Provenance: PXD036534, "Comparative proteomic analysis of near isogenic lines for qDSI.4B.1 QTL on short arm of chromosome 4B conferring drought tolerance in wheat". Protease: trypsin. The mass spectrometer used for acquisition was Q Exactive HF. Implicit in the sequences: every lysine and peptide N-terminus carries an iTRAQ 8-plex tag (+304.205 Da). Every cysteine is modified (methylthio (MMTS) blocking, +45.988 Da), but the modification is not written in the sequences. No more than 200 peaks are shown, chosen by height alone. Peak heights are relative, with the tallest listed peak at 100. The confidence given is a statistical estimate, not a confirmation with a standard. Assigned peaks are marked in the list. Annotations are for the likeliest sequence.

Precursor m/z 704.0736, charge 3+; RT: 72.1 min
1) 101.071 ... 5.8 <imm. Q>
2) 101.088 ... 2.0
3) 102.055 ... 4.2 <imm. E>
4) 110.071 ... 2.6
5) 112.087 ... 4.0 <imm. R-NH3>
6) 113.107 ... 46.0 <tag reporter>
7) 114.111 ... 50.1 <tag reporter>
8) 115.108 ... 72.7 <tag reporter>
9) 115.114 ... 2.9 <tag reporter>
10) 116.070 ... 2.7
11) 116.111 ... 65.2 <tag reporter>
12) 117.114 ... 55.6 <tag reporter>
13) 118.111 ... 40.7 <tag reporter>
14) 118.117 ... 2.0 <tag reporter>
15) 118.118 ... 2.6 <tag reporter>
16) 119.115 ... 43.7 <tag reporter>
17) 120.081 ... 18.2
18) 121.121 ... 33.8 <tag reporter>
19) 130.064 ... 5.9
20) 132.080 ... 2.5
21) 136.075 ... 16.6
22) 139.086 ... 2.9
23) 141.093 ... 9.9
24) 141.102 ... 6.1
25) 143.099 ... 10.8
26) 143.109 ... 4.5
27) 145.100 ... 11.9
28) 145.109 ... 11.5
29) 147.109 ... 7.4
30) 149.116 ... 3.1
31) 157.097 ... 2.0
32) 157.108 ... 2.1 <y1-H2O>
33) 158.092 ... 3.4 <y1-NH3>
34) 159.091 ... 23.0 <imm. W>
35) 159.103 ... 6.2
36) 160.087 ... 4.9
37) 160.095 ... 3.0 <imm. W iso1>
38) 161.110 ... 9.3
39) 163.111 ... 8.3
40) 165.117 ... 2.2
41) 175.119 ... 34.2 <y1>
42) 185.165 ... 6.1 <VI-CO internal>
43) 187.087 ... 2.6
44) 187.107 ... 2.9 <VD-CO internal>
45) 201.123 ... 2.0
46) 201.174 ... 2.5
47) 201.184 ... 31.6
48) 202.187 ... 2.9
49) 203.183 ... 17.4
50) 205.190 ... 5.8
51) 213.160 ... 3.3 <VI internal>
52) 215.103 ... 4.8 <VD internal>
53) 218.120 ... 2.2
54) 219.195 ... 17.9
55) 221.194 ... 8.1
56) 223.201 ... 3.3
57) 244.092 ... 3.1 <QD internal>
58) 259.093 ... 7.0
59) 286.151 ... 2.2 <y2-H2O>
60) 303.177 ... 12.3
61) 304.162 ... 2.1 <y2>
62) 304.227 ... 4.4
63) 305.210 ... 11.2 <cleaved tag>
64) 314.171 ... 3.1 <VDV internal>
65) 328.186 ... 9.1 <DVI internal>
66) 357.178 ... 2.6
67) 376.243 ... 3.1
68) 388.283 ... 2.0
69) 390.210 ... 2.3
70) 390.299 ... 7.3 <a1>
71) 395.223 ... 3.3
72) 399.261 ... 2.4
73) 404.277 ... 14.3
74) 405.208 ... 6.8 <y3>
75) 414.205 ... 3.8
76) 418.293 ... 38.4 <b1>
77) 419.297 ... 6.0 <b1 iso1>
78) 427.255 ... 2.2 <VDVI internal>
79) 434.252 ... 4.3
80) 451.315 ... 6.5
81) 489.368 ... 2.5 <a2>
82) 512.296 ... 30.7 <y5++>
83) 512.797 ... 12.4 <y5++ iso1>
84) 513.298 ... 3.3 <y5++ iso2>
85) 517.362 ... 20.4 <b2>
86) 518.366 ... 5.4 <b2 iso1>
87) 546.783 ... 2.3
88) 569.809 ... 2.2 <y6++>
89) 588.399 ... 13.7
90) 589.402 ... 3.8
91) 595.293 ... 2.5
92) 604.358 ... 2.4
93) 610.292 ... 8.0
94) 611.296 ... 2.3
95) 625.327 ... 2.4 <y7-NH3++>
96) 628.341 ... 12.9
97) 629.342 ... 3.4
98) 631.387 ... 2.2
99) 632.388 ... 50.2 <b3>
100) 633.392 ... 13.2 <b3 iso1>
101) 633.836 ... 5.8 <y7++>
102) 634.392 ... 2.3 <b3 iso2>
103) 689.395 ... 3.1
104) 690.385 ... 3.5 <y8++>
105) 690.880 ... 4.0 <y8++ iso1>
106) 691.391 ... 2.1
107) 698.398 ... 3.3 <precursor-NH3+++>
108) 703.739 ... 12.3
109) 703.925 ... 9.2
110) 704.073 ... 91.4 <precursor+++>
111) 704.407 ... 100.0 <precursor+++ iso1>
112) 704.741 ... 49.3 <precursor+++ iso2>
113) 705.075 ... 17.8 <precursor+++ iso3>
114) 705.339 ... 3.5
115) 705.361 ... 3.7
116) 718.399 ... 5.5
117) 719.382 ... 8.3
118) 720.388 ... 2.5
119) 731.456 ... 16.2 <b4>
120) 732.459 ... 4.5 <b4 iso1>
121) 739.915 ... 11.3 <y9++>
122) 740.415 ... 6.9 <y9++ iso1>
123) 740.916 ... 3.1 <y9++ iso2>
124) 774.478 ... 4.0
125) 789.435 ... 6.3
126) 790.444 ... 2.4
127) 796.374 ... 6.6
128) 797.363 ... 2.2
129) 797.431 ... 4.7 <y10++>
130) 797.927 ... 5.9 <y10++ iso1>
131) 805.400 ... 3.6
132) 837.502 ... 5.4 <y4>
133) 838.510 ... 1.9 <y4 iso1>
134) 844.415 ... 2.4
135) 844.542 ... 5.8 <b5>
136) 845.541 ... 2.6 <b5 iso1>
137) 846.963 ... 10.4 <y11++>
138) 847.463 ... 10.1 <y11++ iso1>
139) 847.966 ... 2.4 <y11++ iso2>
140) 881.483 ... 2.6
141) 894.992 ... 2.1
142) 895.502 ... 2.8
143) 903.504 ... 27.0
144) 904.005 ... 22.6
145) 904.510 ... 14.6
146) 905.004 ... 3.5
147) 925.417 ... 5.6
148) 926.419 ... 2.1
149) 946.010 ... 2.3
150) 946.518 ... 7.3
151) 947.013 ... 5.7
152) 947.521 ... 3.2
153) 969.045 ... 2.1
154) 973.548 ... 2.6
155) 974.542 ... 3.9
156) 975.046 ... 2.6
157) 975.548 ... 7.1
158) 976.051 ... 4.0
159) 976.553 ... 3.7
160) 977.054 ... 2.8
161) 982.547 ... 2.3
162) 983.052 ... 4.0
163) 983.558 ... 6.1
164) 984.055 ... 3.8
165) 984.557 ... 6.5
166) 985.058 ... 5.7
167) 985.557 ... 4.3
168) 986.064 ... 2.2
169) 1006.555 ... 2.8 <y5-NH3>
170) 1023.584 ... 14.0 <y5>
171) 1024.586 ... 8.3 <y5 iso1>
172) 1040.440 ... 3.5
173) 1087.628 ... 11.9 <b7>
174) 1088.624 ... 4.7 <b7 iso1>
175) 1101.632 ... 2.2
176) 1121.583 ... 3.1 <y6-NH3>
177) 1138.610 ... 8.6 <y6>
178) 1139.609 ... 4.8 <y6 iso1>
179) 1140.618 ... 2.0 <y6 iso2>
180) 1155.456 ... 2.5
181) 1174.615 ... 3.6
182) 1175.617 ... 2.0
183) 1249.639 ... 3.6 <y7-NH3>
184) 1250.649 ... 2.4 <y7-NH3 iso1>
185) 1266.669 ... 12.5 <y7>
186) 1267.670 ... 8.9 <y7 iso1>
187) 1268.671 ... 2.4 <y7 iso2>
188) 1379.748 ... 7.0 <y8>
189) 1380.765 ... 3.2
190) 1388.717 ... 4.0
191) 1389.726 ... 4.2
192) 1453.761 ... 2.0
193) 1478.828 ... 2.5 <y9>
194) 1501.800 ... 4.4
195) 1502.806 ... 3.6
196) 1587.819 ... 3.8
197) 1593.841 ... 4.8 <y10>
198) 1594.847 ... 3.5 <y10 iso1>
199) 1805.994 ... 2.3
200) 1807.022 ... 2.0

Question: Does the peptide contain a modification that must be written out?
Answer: None to report.

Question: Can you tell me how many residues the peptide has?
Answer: 12 residues in total.

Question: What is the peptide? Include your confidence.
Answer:
1) LVDVIQDWKTER (0.99)

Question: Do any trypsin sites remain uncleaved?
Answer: 1; cleavage was missed after K9.

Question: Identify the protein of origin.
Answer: Haloacid dehalogenase-like hydrolase (CAMPLR22A2D_LOCUS3509, A0A9R1JHI2), residues 156 to 167 (shared; other genes: 1).

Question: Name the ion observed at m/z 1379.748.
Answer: Identity of m/z 1379.748: y8 - the last 8 residues (IQDWKTER), charge 1+.

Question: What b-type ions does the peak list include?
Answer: b1, b2, b3, b4, b5 and b7.